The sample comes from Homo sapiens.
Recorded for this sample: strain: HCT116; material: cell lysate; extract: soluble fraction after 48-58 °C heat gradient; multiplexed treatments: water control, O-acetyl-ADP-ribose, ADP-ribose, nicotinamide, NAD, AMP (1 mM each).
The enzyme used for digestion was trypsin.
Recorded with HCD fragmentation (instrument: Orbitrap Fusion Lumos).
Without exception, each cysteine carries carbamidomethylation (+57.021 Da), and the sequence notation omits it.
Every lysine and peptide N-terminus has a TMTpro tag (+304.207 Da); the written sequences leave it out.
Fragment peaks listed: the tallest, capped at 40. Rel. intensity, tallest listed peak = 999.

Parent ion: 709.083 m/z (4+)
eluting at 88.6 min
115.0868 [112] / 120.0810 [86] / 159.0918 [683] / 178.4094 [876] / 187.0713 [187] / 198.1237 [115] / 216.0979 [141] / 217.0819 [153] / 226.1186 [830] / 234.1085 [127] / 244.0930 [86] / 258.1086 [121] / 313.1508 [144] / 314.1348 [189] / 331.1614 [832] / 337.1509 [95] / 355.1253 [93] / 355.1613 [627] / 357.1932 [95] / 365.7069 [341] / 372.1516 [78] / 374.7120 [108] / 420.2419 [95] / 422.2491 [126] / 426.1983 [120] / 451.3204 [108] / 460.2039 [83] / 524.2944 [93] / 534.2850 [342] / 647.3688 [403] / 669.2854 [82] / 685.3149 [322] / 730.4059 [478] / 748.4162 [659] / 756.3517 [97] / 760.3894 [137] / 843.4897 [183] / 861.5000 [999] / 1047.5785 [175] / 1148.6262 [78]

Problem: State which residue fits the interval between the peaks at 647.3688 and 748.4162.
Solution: A residue mass of 101.0477, that of threonine (T), matches the observed gap of 101.0474.

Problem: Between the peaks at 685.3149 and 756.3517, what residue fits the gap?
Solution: With a residue mass of 71.0371, alanine (A) matches the gap of 71.0368.

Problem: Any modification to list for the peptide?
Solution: No, none.

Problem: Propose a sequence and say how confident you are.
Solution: DNLTLWTADNAGEEGGEAPQEPQS
P(correct): 99%

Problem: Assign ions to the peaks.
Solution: 861.5000 b5 | 331.1614 y3 | 226.1186 internal-PQ | 159.0918 Imm-W | 748.4162 b4 | 355.1613 internal-PQE | 730.4059 b4-H2O | 647.3688 b3 | 534.2850 b2 | 685.3149 y6 | 314.1348 y3-NH3 | 187.0713 internal-AD | 843.4897 b5-H2O | 1047.5785 b6 | 217.0819 y2-NH3 | 313.1508 y3-H2O | 216.0979 y2-H2O | 234.1085 y2 | 258.1086 internal-QE | 426.1983 internal-EAPQ | 198.1237 internal-PQ-CO | 756.3517 y7 | 337.1509 internal-PQE-H2O | 420.2419 b1 | 244.0930 internal-EGG | 460.2039 y4 | 1148.6262 b7 | 372.1516 internal-ADNA

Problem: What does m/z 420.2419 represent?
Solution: The signal at m/z 420.2419 corresponds to b1, namely the first residue (D), charge 1+.

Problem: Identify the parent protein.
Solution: 14-3-3 protein sigma (SFN, P31947), residues 225 to 248.